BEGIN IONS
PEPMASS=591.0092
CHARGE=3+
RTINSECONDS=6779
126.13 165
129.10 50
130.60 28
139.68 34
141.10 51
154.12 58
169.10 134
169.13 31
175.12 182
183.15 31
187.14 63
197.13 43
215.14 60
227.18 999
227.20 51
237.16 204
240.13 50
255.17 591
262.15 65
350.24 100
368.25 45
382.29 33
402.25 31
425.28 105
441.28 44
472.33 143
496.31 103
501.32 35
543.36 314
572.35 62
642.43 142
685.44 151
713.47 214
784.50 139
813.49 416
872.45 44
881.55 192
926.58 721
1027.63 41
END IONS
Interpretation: LTLEGFAGTPAAVAALLR
P(correct): 0.90
Runners-up: nothing close
Intensity explained: 27%; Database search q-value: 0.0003; Protein match: WD domain G-beta repeat/PBS lyase HEAT-like repeat protein (MXAN_0142, Q1DFZ8); Location: 1291-1308; Residues whose order the peaks leave open: L1-T2, L3-T9, A15-L17
Ions assigned:
- 175.12: y1
- 187.14: a2
- 197.13: b2-H2O
- 215.14: b2
- 240.13: PAA internal
- 441.28: y9++
- 472.33: y4
- 543.36: y5
- 642.43: y6
- 713.47: y7
- 784.50: y8
- 872.45: b9-H2O
- 881.55: y9

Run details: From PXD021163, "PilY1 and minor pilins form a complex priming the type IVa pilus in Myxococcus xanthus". Material from Myxococcus xanthus DK 1622 was analysed. The sample: strain: DK1622 derivative. Protein digestion was performed with trypsin. MS used: Q Exactive.